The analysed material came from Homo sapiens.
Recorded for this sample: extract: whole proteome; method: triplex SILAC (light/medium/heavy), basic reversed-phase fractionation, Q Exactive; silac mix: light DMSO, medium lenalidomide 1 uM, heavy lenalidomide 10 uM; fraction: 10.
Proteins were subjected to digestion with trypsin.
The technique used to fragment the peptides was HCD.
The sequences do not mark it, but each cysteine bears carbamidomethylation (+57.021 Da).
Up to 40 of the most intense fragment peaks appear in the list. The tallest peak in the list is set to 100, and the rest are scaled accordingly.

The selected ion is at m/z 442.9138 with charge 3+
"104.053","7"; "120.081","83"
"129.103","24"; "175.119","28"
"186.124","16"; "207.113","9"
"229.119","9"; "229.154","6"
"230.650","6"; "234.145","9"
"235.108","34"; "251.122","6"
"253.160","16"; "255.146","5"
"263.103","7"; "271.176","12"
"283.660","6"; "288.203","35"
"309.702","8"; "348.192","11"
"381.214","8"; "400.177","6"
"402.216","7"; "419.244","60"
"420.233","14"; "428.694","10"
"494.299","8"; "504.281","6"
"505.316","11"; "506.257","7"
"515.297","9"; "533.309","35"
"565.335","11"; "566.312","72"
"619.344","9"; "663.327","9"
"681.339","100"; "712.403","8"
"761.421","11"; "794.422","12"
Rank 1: GKSFILDFMLR
Estimated confidence: 80%
Could also be: GKSFLLDFMLR (confidence 15%)
I/L variants: identical fragment masses.
Observed mass: 1325.720 Da
Ion assignments (first sequence): 175.119 is y1, 288.203 is y2, 419.244 is y3, 566.312 is y4, 283.660 is y4^2, 681.339 is y5, 794.422 is y6, 186.124 is b2, 533.309 is b5, 761.421 is b7, 381.214 is b7^2, 271.176 is y2-NH3, 663.327 is y5-H2O, 255.146 is b3-H2O, 402.216 is b4-H2O, 515.297 is b5-H2O, 505.316 is a5, 207.113 is int. SF-CO, 229.119 is int. LD, 235.108 is int. SF, 263.103 is int. DF, 348.192 is int. SFI, 104.053 is immonium M, 120.081 is immonium F